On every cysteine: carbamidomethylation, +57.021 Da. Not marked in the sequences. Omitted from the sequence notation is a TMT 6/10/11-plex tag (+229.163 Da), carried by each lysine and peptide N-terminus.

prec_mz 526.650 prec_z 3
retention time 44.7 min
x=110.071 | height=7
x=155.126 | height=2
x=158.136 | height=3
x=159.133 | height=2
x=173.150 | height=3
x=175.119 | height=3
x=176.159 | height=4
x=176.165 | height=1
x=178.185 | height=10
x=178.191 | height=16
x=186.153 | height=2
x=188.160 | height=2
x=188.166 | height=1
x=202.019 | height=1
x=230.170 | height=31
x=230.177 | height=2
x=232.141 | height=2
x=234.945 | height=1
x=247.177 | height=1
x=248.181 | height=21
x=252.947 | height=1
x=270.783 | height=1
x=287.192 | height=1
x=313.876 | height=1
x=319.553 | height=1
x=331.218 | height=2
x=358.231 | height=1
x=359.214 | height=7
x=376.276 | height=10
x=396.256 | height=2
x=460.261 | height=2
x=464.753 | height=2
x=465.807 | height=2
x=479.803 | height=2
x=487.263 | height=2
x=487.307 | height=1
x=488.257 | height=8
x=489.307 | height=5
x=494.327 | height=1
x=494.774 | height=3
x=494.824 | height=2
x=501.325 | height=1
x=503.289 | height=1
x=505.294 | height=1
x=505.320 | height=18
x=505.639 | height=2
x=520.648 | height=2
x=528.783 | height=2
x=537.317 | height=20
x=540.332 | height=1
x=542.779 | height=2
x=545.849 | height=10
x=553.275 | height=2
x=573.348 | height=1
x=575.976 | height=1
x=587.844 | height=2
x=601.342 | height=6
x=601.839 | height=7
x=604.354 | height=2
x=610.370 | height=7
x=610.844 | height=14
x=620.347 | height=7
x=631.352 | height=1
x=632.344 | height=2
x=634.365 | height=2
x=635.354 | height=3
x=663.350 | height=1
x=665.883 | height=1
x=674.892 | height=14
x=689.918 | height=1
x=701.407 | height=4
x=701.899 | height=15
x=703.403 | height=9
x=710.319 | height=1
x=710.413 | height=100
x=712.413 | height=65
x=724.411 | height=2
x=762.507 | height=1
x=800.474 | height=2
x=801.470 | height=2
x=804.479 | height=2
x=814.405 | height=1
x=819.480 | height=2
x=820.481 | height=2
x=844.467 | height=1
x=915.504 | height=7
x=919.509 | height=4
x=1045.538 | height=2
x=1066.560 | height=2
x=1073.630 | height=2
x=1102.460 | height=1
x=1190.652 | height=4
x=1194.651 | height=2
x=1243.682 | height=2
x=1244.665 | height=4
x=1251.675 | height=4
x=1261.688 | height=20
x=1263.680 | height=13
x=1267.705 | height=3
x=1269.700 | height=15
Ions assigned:
- 230.170: intact tag
- 537.317: b_5²⁺
- 505.320: y_2
- 545.849: y_5²⁺
- 376.276: y_1
- 488.257: b_2
- 359.214: b_1
- 620.347: y_3
- 601.839: b_6²⁺
- 610.370: y_6²⁺
- 601.342: b_3
- 489.307: y_4²⁺
- 479.803: b_4²⁺
- 331.218: a_1
- 460.261: a_2
- 520.648: prec-H2O³⁺
- 1073.630: b_5
- 573.348: a_3
- 487.307: y_2-H2O
Candidate: EEIKDEK [secure, 99%]
Mods: only the fixed ones
Formula: C61[13C]12H123N12[15N]3O22
Matched intensity: 25%
Bonds covered: 6 of 6
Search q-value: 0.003
Source protein: Caldesmon (CALD1, Q05682)
Protein positions: 461-467
Organism: Homo sapiens
Neutral mass: 1576.928 Da
Stretches of unproven order: none

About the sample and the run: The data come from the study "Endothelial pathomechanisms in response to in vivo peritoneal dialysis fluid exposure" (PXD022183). The sample comes from Homo sapiens. The protease used was trypsin. Instrument used: Q Exactive. Fragmentation used: HCD.